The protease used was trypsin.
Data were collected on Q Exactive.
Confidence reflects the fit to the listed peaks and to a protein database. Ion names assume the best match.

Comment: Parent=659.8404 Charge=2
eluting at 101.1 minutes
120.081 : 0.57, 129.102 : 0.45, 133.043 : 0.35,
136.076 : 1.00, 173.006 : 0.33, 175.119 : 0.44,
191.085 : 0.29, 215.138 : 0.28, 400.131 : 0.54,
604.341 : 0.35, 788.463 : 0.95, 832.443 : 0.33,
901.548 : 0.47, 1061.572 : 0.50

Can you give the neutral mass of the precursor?
Neutral mass: 1317.666 Da; formula: (m/z − 1.00728) × 2.

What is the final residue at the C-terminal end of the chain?
R, arginine.

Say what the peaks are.
175.119: y1 | 604.341: y5 | 788.463: y7 | 901.548: y8 | 1061.572: y9 | 400.131: b3-H2O | 133.043: C(cam) immonium

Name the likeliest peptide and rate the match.
1. EQC(cam)LALSTQLR - 99%